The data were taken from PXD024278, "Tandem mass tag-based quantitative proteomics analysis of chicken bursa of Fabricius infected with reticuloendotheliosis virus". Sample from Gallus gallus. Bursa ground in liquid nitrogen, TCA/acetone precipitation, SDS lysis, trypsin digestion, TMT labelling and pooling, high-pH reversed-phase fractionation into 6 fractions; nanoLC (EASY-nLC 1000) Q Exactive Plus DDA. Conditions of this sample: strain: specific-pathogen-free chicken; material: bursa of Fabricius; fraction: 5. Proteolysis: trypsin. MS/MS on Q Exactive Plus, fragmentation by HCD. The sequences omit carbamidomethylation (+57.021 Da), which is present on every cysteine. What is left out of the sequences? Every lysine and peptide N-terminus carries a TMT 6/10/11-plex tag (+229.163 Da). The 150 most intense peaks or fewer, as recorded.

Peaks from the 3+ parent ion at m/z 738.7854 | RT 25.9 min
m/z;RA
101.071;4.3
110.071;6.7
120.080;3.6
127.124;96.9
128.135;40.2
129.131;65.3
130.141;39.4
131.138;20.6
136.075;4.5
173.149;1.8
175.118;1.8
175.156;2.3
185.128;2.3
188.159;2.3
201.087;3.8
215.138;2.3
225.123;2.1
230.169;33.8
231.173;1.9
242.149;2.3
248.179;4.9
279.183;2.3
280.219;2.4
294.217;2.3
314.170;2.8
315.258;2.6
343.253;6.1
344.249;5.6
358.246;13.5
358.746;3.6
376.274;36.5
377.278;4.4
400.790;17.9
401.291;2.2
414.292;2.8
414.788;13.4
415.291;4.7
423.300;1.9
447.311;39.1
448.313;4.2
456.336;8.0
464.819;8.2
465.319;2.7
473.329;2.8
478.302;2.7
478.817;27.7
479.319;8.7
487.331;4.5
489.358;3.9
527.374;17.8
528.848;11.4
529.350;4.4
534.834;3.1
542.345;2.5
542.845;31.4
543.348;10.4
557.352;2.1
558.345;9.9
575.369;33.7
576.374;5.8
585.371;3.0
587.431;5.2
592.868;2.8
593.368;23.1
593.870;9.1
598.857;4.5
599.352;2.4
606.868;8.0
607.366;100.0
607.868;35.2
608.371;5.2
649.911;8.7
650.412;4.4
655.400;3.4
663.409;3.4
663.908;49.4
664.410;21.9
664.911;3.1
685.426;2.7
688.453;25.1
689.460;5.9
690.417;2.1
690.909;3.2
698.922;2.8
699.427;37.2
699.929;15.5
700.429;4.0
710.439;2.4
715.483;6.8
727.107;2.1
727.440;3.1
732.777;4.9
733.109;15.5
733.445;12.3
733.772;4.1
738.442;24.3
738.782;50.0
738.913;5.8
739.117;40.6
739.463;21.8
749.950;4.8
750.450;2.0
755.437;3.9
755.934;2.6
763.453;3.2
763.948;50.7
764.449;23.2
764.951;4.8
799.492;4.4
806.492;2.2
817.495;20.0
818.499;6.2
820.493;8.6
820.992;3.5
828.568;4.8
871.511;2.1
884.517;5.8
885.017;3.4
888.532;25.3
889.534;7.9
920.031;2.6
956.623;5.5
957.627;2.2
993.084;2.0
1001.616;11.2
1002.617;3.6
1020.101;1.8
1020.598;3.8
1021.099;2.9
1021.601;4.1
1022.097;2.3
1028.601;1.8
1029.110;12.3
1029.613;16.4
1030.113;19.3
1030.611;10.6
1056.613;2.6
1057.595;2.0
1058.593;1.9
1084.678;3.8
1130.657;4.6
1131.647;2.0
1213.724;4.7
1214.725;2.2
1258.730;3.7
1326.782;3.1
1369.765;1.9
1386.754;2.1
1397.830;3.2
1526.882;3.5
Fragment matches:
  376.274 y1
  447.311 y2
  575.369 y3
  688.453 y4
  817.495 y5
  888.532 y6
  1001.616 y7
  1130.657 y8
  587.431 b1
  294.217 b1^2
  715.483 b2
  358.246 b2^2
  828.568 b3
  414.788 b3^2
  956.623 b4
  478.817 b4^2
  1084.678 b5
  542.845 b5^2
  1213.724 b6
  607.366 b6^2
  663.908 b7^2
  699.427 b8^2
  1526.882 b9
  763.948 b9^2
  820.493 b10^2
  884.517 b11^2
  920.031 b12^2
  558.345 y3-NH3
  871.511 y6-NH3
  598.857 b6-NH3^2
  655.400 b7-NH3^2
  690.417 b8-H2O^2
  690.909 b8-NH3^2
  755.437 b9-NH3^2
  732.777 p-H2O^3
  733.109 p-NH3^3
  738.782 p^3
  185.128 internal-LA
  201.087 internal-AE
  242.149 internal-QI
  314.170 internal-ELA
  101.071 immonium Q
  230.169 intact tag
  127.124 reporter ion
  128.135 reporter ion
  129.131 reporter ion
  130.141 reporter ion
  131.138 reporter ion
  231.173 intact tag M+1
  358.746 b2^2 M+1
  377.278 y1 M+1
  415.291 b3^2 M+1
  448.313 y2 M+1
  479.319 b4^2 M+1
  543.348 b5^2 M+1
  576.374 y3 M+1
  607.868 b6^2 M+1
  608.371 b6^2 M+2
  664.410 b7^2 M+1
  664.911 b7^2 M+2
  689.460 y4 M+1
  699.929 b8^2 M+1
  700.429 b8^2 M+2
  733.445 p-NH3^3 M+1
  739.117 p^3 M+1
  755.934 b9-NH3^2 M+1
  764.449 b9^2 M+1
  764.951 b9^2 M+2
  818.499 y5 M+1
  820.992 b10^2 M+1
  885.017 b11^2 M+1
  889.534 y6 M+1
  957.627 b4 M+1
  1002.617 y7 M+1
  1214.725 b6 M+1
Suggested sequence: KQIQQELAELQAK
Assignment confidence: very strong
Competing matches: none in contention
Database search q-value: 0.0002
Residues whose order the peaks leave open: none